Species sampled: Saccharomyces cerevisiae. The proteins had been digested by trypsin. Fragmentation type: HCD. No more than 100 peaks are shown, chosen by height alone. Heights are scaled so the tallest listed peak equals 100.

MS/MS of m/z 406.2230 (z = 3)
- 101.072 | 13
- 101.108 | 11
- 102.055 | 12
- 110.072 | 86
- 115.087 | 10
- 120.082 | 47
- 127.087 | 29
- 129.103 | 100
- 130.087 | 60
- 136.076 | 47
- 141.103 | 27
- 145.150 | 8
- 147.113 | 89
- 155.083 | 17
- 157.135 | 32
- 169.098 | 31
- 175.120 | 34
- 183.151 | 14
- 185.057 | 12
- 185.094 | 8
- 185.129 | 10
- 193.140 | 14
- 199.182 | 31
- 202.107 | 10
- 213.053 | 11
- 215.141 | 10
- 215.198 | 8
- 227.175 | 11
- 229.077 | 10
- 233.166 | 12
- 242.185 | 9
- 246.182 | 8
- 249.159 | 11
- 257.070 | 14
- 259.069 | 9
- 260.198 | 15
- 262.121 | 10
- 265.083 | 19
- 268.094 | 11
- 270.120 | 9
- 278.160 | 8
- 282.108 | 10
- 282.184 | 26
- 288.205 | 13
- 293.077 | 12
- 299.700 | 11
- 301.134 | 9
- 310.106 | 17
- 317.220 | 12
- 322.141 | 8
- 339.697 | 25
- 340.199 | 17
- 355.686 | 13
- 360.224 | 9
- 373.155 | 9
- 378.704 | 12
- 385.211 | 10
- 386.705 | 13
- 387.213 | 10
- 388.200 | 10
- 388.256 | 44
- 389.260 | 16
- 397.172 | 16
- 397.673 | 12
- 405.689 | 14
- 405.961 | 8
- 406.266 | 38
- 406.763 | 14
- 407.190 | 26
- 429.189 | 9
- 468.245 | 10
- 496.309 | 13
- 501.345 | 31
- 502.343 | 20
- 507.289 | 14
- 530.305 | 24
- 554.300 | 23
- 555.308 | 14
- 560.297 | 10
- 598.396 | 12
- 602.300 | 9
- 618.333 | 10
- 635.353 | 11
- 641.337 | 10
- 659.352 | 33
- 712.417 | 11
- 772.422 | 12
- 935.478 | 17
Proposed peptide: PAIYHQFNVK - 99%
Monoisotopic mass: 1215.6400 Da | Precursor mass error: +5.8 ppm | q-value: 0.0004 | Protein: Large ribosomal subunit protein bL31m (MRPL36, P36531) | Order not fixed by the main ion series: none
Labelled peaks: 147.113 y1, 246.182 y2, 360.224 y3, 507.289 y4, 635.353 y5, 772.422 y6, 386.705 y6^2+, 935.478 y7, 468.245 y7^2+, 560.297 y9^2+, 169.098 b2, 282.184 b3, 355.686 b6^2+, 129.103 y1-H2O, 130.087 y1-NH3, 618.333 y5-NH3, 141.103 a2, 429.189 int. YHQ, 101.072 immonium Q, 101.108 immonium K, 110.072 immonium H, 120.082 immonium F, 136.076 immonium Y